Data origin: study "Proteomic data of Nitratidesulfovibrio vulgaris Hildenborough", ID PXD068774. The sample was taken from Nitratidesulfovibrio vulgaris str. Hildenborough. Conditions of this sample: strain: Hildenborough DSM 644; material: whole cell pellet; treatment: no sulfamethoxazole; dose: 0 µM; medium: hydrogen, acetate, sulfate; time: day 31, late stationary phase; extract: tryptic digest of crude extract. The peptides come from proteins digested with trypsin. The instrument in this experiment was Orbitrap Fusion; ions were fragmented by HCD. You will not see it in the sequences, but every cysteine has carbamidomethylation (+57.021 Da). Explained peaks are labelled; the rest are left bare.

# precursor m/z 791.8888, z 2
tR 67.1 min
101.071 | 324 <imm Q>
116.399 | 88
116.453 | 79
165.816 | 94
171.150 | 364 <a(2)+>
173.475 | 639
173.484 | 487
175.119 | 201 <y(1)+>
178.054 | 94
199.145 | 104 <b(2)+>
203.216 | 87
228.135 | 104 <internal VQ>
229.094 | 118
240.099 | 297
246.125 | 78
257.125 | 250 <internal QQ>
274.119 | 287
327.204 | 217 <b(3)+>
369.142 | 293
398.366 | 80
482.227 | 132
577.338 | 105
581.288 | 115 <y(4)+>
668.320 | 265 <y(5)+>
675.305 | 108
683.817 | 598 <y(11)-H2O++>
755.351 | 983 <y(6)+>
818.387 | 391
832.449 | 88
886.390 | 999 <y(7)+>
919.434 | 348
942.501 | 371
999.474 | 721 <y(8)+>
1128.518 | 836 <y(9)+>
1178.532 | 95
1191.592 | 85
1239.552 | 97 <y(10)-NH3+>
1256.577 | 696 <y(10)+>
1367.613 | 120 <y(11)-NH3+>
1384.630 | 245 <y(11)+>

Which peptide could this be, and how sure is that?
VVQQELMSSGWYR
Certainty: very high

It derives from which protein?
GMP synthase [glutamine-hydrolyzing] (guaA, Q72D86), residues 420 to 432.

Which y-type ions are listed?
y1, y4, y5, y6, y7, y8, y9, y10 and y11.

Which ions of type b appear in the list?
b2 and b3.

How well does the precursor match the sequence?
Error in ppm: +1.3 (calculated m/z 791.8878).